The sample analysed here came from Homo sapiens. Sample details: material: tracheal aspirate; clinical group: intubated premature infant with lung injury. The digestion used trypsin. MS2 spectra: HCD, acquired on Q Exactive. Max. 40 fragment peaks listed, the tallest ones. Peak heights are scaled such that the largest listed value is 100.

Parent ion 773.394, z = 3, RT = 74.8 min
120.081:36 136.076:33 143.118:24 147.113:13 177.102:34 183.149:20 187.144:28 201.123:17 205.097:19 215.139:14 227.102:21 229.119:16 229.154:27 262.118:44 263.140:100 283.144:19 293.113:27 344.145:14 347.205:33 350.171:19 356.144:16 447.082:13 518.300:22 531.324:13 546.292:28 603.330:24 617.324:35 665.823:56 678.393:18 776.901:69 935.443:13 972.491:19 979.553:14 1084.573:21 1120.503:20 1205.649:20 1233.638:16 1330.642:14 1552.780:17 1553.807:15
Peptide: GFGIYEVPEELSGQTNIHLSK 90%
Chemical formula: C104H160N26O34 | Matched intensity: 35% | Bond coverage: 6 of 20 | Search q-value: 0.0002 | Peptide ends: one end was not made by the enzyme | Residues whose order the peaks leave open: G1-F2, Y5-V7, P8-L11, S12-S20
Fragment assignments: 120.081 imm(F); 136.076 imm(Y); 147.113 y1; 177.102 a2; 205.097 b2; 262.118 b3; 347.205 y6-H2O++; 356.144 internal PEE; 776.901 y14++; 972.491 y17++; 1084.573 y10; 1552.780 y14